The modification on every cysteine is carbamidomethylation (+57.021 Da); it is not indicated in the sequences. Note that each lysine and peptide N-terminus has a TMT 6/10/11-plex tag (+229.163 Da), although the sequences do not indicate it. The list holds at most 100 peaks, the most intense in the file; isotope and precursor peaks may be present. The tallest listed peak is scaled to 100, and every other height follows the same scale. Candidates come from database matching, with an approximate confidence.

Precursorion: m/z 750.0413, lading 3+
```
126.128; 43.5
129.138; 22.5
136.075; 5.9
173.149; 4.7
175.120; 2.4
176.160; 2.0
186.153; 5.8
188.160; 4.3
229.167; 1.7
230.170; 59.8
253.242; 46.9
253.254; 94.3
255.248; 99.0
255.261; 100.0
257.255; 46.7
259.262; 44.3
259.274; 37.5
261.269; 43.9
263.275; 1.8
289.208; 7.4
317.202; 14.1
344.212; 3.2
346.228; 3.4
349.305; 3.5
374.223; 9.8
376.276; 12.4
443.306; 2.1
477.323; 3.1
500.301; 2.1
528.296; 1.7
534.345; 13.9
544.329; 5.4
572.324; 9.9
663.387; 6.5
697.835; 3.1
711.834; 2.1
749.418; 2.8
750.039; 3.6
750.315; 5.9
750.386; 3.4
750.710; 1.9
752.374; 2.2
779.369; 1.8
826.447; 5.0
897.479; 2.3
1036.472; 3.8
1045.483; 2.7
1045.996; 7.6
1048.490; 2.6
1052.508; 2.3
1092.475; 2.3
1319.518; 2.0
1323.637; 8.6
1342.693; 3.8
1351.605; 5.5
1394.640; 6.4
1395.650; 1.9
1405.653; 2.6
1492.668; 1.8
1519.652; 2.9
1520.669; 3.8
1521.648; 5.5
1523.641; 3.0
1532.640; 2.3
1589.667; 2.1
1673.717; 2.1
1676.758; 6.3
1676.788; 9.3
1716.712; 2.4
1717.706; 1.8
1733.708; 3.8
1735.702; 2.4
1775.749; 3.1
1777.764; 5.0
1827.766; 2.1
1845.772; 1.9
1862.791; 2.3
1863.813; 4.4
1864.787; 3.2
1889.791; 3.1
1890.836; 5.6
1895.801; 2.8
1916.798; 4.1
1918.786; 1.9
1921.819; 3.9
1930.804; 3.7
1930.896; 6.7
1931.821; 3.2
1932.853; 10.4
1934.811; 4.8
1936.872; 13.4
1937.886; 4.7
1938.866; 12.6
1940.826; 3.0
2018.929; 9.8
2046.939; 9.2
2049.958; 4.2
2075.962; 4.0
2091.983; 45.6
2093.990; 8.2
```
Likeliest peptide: unassigned
Precursor neutral mass: 2247.102 Da

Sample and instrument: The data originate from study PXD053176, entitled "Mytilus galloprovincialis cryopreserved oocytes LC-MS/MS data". Organism: Mytilus galloprovincialis. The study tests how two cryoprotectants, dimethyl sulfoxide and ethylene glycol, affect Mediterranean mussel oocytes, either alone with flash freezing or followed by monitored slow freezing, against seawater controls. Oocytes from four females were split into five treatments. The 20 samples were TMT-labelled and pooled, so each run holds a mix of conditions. Conditions of this sample: material: oocytes; multiplexed conditions: seawater control, DMSO 1.5 M, ethylene glycol 1.5 M, each cryoprotectant with flash freezing or monitored slow freezing; fraction: 3. The digesting enzyme was trypsin. Measurements were performed with LTQ Orbitrap Elite as the instrument.